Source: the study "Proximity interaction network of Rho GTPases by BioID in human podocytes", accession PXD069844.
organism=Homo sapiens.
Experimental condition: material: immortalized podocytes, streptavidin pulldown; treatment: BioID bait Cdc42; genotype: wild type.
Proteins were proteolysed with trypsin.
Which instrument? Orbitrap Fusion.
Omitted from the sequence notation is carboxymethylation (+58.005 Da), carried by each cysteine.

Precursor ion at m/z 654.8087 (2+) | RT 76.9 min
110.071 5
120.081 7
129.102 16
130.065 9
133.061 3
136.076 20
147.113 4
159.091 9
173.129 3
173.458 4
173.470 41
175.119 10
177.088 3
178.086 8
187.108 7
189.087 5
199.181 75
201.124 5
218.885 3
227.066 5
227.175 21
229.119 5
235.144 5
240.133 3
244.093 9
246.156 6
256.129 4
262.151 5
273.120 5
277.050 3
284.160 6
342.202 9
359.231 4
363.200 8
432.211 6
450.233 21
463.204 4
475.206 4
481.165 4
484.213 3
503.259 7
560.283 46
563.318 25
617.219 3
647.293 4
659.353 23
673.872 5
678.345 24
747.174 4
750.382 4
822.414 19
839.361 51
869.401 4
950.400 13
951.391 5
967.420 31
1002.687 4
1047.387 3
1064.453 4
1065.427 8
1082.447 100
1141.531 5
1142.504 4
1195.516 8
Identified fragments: y1 +R = 175.119 | y2 +S = 262.151 | y3 +T = 363.200 | y4 +S = 450.233 | y5 +L = 563.318 | y6 +D = 678.345 | y7 +C = 839.361 | y8 +Q = 967.420 | y8++ = 484.213 | y9 +D = 1082.447 | y10 +L = 1195.516 | b2 +LL = 227.175 | b3 +D = 342.202 | y8-NH3 = 950.400 | y8-H2O++ = 475.206 | y9-NH3 = 1065.427 | a2 = 199.181 | int LS-CO = 173.129 | int ST = 189.087 | int LS = 201.124 | int LD = 229.119 | int DQ = 244.093 | int CD = 277.050
First choice: LLDQCDLSTSR - 99%
Modifications: only the fixed ones; Formula: C52H89N15O22S; Error: +0.1 ppm; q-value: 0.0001; Neutral mass: 1307.603 Da; Stretches of unproven order: none